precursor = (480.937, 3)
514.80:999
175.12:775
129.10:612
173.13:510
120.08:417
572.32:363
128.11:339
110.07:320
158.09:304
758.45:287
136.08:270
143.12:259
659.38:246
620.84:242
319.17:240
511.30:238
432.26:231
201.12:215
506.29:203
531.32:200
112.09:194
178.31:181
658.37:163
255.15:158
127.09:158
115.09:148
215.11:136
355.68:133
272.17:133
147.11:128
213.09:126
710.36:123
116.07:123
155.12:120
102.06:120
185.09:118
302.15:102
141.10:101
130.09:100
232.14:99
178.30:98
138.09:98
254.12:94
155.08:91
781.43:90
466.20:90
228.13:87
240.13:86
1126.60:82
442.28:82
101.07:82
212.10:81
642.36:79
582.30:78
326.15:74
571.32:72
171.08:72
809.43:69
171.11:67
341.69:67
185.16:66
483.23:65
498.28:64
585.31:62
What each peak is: y1 = 175.12 | y2 = 232.14 | y3 = 319.17 | y4 = 432.26 | y5 = 531.32 | y6 = 659.38 | y7 = 758.45 | y9(2+) = 514.80 | y10(2+) = 572.32 | y11(2+) = 620.84 | b2 = 201.12 | y1-NH3 = 158.09 | y2-NH3 = 215.11 | y3-NH3 = 302.15 | y6-NH3 = 642.36 | y9-NH3(2+) = 506.29 | y10-NH3 = 1126.60 | a2 = 173.13 | internal-PD-CO = 185.09 | internal-PD = 213.09 | internal-VQ = 228.13 | internal-PDNR = 483.23 | internal-NRVQ = 498.28 | internal-PDNRV = 582.30 | internal-PDNRVQ = 710.36 | Imm-Q = 101.07 | Imm-R-NH3 = 112.09
Rank 1: VTPDNRVQVLSGR 99%
Mods: none; Elemental formula: C60H105N21O20; Monoisotopic mass: 1439.7845 Da; Intensity explained: 53%; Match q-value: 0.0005; Protein's organism: Scylla paramamosain; Order taken from the database: V1-T2, N5-R6

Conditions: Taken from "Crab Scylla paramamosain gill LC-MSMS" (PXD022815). The biological source of the sample is Scylla paramamosain. Protease for the digest: trypsin. The peptide ions were fragmented by HCD; the mass spectrometer was Orbitrap Fusion Lumos.